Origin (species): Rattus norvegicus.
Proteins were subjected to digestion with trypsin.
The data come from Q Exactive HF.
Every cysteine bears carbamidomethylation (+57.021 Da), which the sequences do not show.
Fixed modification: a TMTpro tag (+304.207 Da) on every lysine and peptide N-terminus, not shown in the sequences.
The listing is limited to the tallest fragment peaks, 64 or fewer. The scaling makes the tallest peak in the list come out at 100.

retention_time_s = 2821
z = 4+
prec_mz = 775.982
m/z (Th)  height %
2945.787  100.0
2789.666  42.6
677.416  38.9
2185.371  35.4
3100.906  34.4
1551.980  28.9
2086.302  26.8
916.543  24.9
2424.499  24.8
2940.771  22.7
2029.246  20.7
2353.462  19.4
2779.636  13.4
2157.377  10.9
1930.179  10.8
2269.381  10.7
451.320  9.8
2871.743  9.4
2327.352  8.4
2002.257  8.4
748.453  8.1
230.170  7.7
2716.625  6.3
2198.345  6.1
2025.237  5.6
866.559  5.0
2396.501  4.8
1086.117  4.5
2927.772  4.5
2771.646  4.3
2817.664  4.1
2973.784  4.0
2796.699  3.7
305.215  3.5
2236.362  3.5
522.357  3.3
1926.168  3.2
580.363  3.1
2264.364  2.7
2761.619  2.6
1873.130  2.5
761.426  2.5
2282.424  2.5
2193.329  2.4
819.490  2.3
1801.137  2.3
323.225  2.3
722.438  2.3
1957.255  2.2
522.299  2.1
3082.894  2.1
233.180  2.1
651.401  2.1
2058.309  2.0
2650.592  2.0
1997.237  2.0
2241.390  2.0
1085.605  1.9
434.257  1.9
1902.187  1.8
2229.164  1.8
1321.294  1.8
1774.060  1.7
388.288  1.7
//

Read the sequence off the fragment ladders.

In neutral form, the 4+ precursor at m/z 775.982 has a mass of 3099.899 Da.

Here is the y series, read from the C-terminus and starting from water plus a proton (19.018):
y1 451.320: +432.302 = K(+304.21)
y2 580.363: +129.043 = E
y3 677.416: +97.053 = P
y4 748.453: +71.037 = A
y5 819.490: +71.037 = A
y6 916.543: +97.053 = P
How far from the last y ion to MH+? 2184.36 = a gap, not read here

b series | from N-terminus | start H+ (1.007):
b1 434.257: +433.250 = E with the terminal +304.21
b2 866.559: +432.302 = K(+304.21)
b? 1957.255: +1090.696 = a gap, not read here
b? 2086.302: +129.047 = E
b? 2185.371: +99.069 = V
b? 2282.424: +97.053 = P
b? 2353.462: +71.038 = A
b? 2424.499: +71.037 = A
b? 2650.592: +226.093 = a gap, perhaps E + P
Last b ion to MH+ minus water: 432.30 = K(+304.21)

So far the sequence reads EK[1090.696 Da]EVPAAPEK, with masses in place of the unread parts.

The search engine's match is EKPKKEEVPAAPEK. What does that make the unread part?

The gap of 1090.696 is PK[TMTpro]K[TMTpro]E, calculated 1090.700.
The peptide's calculated mass is 3099.897 Da.

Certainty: confident, 99%
Ion assignments:
451.32 → y1
580.36 → y2
677.42 → y3
748.45 → y4
819.49 → y5
916.54 → y6
434.26 → b1
866.56 → b2
1957.26 → b6
2086.30 → b7
2185.37 → b8
2282.42 → b9
2353.46 → b10
2424.50 → b11
2650.59 → b13
2058.31 → a7
2157.38 → a8
2396.50 → a11
3100.91 → prec
305.22 → cleaved tag